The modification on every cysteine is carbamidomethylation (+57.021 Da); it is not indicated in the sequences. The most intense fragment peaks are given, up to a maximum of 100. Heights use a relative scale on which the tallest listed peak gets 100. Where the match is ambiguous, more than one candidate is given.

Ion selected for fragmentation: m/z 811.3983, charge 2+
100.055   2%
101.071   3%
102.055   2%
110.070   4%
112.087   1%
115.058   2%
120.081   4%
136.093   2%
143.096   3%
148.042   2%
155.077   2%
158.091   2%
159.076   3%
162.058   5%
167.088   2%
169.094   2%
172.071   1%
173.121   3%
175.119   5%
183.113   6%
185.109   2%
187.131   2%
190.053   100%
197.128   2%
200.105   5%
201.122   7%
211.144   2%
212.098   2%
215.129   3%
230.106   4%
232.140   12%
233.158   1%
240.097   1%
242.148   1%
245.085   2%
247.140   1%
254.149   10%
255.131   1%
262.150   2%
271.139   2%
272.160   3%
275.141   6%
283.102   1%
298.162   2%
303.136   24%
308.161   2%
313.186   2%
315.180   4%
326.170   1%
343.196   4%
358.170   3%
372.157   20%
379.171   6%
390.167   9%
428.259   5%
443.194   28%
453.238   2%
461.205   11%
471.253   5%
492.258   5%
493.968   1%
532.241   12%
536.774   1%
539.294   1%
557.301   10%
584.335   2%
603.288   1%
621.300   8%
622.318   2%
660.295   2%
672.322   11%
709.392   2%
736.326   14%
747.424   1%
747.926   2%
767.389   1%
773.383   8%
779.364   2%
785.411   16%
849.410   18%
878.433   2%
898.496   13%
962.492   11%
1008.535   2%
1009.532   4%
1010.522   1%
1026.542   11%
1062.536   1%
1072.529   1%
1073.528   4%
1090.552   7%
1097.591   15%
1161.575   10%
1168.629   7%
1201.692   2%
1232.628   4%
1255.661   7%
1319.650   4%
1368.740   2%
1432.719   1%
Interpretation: [Acetyl]-M[Oxidation]ISAAQLLDELM[Oxidation]GR (0.99)
Mods: acetylation on the N-terminus, oxidation on M1 and oxidation on M12
Formula: C67H116N18O24S2
Matched intensity: 77%
Bonds covered: 13 of 13
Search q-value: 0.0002
Protein: Luc7-like protein 3 (LUC7L3, O95232)
Stretches of unproven order: none
Marked peaks:
101.071,imm Q
102.055,imm E
112.087,imm R-NH3
158.091,y1-NH3
159.076,int SA
162.058,a1
175.119,y1
183.113,int IS-H2O
190.053,b1
201.122,int IS
232.140,y2
242.148,int QL
254.149,int ISA-H2O
271.139,int AAQ
272.160,int ISA
275.141,a2
303.136,b2
313.186,int AQL
326.170,b3-CH4SO
343.196,int ISAA
358.170,int SAAQ
372.157,b3-H2O
379.171,y3
390.167,b3
428.259,y4-CH4SO
443.194,b4-H2O
461.205,b4
492.258,y4
532.241,b5
536.774,y9-H2O 2+
557.301,y5-CH4SO
603.288,y5-H2O
621.300,y5
660.295,b6
736.326,y6
773.383,b7
785.411,y7-CH4SO
849.410,y7
898.496,y8-CH4SO
962.492,y8
1073.528,y9-NH3
1090.552,y9
1097.591,y10-CH4SO
1168.629,y11-CH4SO
1232.628,y11
1255.661,y12-CH4SO
1319.650,y12
1368.740,y13-CH4SO

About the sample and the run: The sample comes from Homo sapiens. Experimental condition: strain: U2OS; material: cells; genotype: stable expression of 3xFlag-tagged C3orf33; treatment: anti-Flag affinity purification; medium: DMEM high glucose with 10% FBS; extract: anti-Flag bead eluate (3xFlag peptide competition). Digestion protease: trypsin. Instrument for these spectra: Q Exactive.